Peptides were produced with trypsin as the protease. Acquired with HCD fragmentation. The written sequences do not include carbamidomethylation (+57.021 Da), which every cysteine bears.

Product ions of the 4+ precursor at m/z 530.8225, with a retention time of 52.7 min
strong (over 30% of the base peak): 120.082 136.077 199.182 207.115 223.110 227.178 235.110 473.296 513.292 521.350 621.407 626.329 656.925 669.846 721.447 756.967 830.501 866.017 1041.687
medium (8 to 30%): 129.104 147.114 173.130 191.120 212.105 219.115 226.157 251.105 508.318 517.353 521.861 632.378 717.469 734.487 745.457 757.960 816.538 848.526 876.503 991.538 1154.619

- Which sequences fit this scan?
  LLYAFAEATVPKVTVITRK [firm]

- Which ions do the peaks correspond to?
  120.08 -> F immonium, 129.10 -> y1-H2O, 136.08 -> Y immonium, 147.11 -> y1, 191.12 -> internal-AF-CO, 199.18 -> a2, 207.12 -> internal-YA-CO, 219.12 -> internal-AF, 226.16 -> internal-PK, 227.18 -> b2, 235.11 -> internal-YA, 517.35 -> y4, 521.35 -> y9^2, 621.41 -> y11^2, 656.93 -> y12^2, 717.47 -> y6, 721.45 -> y13^2, 756.97 -> y14^2, 816.54 -> y7, 830.50 -> y15^2, 866.02 -> y16^2, 1041.69 -> y9

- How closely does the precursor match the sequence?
  m/z calculated: 530.8174. Resulting error: +9.6 ppm.